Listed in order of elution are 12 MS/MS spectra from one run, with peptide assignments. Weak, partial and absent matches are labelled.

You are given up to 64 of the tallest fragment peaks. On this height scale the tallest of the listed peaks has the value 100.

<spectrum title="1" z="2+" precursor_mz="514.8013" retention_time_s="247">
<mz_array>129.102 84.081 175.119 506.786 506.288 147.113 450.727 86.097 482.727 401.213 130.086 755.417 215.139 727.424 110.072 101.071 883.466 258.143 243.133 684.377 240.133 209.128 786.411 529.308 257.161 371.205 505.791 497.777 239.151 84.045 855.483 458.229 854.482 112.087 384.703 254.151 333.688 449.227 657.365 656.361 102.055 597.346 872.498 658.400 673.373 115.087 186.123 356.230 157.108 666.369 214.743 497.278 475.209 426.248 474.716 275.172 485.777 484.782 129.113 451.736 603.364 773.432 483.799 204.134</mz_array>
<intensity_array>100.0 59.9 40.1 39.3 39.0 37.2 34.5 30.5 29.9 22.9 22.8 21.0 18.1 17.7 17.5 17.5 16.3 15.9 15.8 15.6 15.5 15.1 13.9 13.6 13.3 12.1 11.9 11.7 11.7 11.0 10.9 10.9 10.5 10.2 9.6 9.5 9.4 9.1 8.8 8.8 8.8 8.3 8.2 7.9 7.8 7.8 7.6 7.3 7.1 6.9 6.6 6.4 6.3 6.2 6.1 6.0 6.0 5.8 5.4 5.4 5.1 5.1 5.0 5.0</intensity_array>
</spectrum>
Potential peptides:
* RTARPATAGK, probability 80%
Assigned peaks: 84.08 is K-NH3 immonium; 112.09 is R-NH3 immonium; 129.10 is y(1)-H2O+; 129.11 is a(1)+; 130.09 is y(1)-NH3+; 147.11 is y(1)+; 186.12 is y(2)-H2O+; 204.13 is y(2)+; 257.16 is y(3)-H2O+; 258.14 is y(3)-NH3+; 275.17 is y(3)+; 505.79 is prec-H2O++; 506.29 is prec-NH3++; 506.79 is prec-NH3++ isotope; 854.48 is y(9)-H2O+; 855.48 is y(9)-NH3+; 872.50 is y(9)+

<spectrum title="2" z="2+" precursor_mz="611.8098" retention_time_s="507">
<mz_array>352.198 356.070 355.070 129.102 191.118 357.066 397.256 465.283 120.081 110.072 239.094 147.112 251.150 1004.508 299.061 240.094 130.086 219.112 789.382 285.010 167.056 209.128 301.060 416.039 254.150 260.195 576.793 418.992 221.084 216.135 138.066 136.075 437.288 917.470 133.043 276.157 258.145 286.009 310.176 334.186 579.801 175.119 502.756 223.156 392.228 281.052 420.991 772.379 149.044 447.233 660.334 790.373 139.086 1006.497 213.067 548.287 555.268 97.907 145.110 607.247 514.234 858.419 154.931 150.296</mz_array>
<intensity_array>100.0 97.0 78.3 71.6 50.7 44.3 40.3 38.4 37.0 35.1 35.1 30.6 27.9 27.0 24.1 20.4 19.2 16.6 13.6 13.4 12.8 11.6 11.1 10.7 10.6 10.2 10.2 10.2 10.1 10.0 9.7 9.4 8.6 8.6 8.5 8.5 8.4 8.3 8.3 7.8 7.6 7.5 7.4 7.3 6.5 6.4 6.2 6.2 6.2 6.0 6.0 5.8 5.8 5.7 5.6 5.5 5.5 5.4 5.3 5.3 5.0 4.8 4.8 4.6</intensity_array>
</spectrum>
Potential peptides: not identified

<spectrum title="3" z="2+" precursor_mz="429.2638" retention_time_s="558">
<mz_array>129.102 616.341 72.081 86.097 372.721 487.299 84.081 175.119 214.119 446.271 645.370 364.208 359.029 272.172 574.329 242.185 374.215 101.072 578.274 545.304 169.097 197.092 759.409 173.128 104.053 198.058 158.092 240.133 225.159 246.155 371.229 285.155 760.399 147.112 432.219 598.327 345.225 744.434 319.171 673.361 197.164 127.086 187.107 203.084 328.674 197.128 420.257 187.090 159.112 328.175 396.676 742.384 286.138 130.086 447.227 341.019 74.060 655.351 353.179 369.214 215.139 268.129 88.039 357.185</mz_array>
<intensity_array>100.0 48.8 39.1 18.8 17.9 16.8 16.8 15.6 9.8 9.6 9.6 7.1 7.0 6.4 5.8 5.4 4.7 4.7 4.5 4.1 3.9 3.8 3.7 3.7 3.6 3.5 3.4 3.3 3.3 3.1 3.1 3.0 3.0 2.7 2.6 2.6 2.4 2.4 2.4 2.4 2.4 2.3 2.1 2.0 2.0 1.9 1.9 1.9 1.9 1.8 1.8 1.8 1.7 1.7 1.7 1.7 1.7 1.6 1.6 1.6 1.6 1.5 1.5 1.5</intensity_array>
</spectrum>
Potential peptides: none found

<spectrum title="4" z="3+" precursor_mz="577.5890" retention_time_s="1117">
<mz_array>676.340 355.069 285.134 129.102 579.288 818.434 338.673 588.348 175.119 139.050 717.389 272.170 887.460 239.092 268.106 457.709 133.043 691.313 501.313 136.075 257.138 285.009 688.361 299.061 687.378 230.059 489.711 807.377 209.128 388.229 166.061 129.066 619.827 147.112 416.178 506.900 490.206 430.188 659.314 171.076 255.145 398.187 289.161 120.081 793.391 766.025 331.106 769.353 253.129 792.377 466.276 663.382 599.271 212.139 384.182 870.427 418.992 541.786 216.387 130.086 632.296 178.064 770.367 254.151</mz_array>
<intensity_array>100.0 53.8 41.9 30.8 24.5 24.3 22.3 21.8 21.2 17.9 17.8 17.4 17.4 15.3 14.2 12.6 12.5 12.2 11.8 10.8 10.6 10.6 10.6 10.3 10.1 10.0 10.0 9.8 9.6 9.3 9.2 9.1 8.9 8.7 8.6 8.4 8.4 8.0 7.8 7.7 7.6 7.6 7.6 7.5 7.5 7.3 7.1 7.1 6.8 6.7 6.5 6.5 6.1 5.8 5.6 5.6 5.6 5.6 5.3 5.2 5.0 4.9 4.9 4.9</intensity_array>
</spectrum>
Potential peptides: no confident match

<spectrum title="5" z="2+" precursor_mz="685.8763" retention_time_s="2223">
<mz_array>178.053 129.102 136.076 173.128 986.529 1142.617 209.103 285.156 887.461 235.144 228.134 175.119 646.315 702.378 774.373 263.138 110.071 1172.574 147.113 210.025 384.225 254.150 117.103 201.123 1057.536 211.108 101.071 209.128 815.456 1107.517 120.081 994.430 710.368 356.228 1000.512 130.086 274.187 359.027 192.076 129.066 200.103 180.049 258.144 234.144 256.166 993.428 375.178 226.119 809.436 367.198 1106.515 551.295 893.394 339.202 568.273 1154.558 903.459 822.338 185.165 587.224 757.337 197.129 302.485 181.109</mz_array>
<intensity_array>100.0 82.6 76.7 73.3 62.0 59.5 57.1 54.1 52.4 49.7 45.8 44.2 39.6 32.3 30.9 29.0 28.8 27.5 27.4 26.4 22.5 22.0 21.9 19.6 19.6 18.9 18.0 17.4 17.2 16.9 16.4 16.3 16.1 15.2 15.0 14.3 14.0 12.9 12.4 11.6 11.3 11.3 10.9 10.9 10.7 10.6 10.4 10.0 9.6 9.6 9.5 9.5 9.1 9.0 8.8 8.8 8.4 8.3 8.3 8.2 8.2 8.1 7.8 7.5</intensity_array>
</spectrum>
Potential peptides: no confident match
Several fragments fit a peptide of similar m/z: VQGVVLQGGEEVR [z=2] - 175.12 is y(1)+; 228.13 is b(2)+; 274.19 is y(2)+; 285.16 is b(3)+; 384.23 is b(4)+; 646.32 is y(6)+; 774.37 is y(7)+; 887.46 is y(8)+; 986.53 is y(9)+; 1142.62 is y(11)+

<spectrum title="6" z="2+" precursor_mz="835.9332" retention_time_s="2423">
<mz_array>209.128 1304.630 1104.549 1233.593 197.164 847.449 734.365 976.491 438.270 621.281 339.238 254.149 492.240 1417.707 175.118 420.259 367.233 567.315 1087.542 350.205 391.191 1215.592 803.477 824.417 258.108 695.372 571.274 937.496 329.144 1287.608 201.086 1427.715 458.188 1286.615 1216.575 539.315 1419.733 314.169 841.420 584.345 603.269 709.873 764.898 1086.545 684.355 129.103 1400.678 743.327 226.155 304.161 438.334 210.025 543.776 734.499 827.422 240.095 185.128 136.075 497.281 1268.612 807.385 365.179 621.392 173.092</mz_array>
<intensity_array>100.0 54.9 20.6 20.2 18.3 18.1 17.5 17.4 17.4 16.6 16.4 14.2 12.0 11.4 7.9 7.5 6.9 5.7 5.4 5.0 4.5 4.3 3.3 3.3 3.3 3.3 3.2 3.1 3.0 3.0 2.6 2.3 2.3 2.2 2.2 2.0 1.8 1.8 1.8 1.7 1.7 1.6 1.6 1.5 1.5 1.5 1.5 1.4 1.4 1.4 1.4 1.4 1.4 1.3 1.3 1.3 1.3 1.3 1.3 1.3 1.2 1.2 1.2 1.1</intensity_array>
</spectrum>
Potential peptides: unassigned

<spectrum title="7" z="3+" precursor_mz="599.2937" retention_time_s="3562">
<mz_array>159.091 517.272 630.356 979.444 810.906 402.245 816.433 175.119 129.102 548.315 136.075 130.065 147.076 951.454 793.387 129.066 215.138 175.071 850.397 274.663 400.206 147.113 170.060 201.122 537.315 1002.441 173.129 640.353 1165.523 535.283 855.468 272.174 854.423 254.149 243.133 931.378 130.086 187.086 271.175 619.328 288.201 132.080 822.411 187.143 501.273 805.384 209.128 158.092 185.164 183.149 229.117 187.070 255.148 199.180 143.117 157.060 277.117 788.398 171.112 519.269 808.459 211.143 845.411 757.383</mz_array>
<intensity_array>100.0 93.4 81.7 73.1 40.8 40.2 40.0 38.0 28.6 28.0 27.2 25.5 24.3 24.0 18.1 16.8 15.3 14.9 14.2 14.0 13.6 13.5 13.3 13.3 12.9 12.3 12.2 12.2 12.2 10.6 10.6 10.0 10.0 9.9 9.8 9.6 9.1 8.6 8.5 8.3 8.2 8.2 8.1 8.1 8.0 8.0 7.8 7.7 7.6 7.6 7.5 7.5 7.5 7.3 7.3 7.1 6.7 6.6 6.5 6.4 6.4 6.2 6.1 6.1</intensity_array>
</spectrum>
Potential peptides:
* SSGLRYEGEWLDNLR via the M+1 peak, probability 90%
Modifications: none
Backbone bonds with an ion: 11 of 14
Order not shown by the fragments: G3-R5, Y6-E7
Assigned peaks: 136.08 is Y immonium; 143.12 is GL-CO internal; 147.08 is a(2)+; 157.06 is b(2)-H2O+; 158.09 is y(1)-NH3+; 159.09 is W immonium; 171.11 is GL internal; 175.07 is b(2)+; 175.12 is y(1)+; 187.07 is EG internal; 201.12 is LD-CO internal; 229.12 is LD internal; 271.18 is y(2)-NH3+; 288.20 is y(2)+; 400.21 is y(6)-NH3++; 402.25 is y(3)+; 501.27 is b(5)+; 517.27 is y(4)+; 630.36 is y(5)+; 793.39 is b(7)+; 810.91 is y(13)++; 816.43 is y(6)+; 822.41 is a(8)+; 845.41 is y(14)-H2O++; 850.40 is b(8)+; 854.42 is y(14)++; 951.45 is a(9)+; 979.44 is b(9)+; 1165.52 is b(10)+

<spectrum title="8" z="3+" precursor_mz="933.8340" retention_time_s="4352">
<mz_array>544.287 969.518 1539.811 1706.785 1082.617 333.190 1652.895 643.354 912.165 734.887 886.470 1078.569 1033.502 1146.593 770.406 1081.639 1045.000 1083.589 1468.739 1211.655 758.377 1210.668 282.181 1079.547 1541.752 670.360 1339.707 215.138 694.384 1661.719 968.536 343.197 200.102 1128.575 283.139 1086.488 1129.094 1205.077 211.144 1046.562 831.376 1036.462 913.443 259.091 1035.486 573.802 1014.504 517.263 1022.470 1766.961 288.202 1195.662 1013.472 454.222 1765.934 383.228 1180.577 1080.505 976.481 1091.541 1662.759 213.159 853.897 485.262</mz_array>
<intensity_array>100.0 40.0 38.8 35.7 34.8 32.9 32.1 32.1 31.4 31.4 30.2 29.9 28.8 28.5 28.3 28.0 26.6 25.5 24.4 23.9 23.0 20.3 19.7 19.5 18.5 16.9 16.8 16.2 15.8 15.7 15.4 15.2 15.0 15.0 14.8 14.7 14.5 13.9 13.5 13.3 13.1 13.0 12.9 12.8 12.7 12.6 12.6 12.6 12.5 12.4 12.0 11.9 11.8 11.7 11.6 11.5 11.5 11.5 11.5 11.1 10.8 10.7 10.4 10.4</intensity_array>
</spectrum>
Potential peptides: unidentified

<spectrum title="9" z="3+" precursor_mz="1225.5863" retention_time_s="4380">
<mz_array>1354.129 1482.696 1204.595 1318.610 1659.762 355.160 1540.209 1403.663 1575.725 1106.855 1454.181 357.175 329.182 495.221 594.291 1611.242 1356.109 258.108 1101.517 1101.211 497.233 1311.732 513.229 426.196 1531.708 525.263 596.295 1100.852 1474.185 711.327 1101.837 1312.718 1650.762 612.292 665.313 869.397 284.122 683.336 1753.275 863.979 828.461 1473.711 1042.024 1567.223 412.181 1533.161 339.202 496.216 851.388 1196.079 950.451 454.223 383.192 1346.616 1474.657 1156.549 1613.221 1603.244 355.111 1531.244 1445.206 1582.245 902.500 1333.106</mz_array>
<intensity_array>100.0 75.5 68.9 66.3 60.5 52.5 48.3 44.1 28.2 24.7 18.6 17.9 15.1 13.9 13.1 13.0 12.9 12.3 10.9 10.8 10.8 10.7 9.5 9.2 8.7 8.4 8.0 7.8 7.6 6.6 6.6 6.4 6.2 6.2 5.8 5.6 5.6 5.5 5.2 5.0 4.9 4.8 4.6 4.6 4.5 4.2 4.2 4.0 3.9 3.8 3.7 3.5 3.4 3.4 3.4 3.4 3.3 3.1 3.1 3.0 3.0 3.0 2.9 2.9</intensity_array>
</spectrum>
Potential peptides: unknown

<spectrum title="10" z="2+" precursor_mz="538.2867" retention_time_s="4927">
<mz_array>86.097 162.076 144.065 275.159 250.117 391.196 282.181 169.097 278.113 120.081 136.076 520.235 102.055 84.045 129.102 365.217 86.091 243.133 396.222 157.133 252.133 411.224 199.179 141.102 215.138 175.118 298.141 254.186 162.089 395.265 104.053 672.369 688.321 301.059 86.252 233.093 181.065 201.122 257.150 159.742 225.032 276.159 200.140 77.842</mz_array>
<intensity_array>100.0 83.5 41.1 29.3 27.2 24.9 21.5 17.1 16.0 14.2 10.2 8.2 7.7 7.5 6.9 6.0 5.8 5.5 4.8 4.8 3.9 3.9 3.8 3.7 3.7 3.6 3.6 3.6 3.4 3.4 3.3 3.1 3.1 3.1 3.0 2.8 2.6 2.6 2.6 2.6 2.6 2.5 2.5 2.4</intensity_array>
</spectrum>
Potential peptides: unidentified

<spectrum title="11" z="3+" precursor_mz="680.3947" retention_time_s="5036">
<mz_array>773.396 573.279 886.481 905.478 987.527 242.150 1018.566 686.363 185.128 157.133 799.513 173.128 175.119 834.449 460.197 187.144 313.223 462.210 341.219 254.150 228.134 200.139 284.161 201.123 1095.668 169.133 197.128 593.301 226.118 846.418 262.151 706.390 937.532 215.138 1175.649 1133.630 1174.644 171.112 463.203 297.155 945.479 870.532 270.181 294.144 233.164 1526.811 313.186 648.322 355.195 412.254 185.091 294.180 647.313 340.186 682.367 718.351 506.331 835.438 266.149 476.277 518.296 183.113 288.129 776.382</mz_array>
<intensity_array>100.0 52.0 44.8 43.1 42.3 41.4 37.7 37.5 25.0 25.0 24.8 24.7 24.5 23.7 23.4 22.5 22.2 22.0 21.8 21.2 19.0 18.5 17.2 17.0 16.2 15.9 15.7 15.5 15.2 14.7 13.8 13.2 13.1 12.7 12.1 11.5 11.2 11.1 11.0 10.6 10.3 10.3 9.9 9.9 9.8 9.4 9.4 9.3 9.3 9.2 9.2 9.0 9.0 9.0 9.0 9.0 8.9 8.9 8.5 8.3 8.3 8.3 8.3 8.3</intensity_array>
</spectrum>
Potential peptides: no peptide assigned
Several fragments fit a peptide of similar m/z: APPSFFAQVPQAPPVLVFK [z=3] - 266.15 is b(3)+; 294.18 is y(2)+; 506.33 is y(4)+; 718.35 is b(7)+; 799.51 is y(7)+; 846.42 is b(8)+; 945.48 is b(9)+

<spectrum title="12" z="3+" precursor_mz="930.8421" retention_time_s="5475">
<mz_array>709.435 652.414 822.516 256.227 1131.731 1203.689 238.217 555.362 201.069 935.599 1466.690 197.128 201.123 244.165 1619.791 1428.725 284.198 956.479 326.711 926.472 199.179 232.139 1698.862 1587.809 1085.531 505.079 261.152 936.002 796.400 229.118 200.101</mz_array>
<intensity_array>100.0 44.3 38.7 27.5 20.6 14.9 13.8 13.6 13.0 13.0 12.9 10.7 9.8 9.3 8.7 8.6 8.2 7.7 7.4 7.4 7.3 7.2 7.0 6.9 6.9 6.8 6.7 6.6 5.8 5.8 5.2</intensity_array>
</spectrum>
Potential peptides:
* FSSAVGLVTIVEC(+125.05)C(+125.05)PVLLGPPLLGR, probability 90%
Modifications: N-ethylmaleimide on C13 and N-ethylmaleimide on C14
Error: +6.6 ppm
Backbone bonds with an ion: 8 of 24
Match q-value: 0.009
Organism: Rattus norvegicus
Order not shown by the fragments: F1-E12, P15-V16, P21-L23, G24-R25
Assigned peaks: 197.13 is PV internal; 201.12 is VT internal; 229.12 is VE internal; 232.14 is y(2)+; 284.20 is LLG internal; 326.71 is y(6)++; 555.36 is y(5)+; 652.41 is y(6)+; 709.44 is y(7)+; 822.52 is y(8)+; 935.60 is y(9)+; 1131.73 is y(11)+; 1587.81 is y(13)+; 1698.86 is y(14)-H2O+

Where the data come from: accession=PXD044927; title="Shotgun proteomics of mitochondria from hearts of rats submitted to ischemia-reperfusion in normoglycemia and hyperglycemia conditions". The sample analysed here came from Rattus norvegicus. Sample conditions: material: cardiac mitochondria; treatment: ex vivo ischemia-reperfusion; medium: hyperglycemic Krebs-Henseleit buffer. The digesting enzyme was trypsin. Data acquired on Q Exactive HF.